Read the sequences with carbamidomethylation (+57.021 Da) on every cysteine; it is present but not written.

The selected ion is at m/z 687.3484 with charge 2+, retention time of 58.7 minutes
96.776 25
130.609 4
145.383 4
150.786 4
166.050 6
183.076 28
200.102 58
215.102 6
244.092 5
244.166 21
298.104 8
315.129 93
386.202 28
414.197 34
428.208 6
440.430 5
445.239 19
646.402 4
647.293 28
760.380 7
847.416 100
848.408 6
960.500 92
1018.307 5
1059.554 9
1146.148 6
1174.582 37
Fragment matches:
183.076: b2-NH3
200.102: b2
215.102: internal DV
244.092: internal QD
244.166: y2
298.104: b3-NH3
315.129: b3
386.202: a4
414.197: b4
428.208: y4-NH3
445.239: y4
647.293: y6
760.380: y7
847.416: y8
960.500: y9
1059.554: y10
1174.582: y11
Proposed sequence: AQDVISLSDSNPK [almost certain]
Formula: C57H96N16O23; Error: -0.9 ppm; Explained intensity: 89%; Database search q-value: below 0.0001; From protein: Acireductone dioxygenase (mtnD, O31669); Stretches of unproven order: A1-Q2, S8-D9, S10-N11, P12-K13

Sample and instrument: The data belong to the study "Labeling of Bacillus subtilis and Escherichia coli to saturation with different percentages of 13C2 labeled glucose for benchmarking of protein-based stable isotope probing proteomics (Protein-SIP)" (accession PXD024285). Species in the dataset: Escherichia coli and Bacillus subtilis subsp. subtilis 6051-HGW. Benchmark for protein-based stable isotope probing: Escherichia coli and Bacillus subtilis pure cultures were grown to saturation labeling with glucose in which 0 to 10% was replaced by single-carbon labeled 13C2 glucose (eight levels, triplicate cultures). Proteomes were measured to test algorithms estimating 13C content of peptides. Digestion was done with trypsin. Tandem mass spectra were obtained on Q Exactive Plus by means of HCD fragmentation.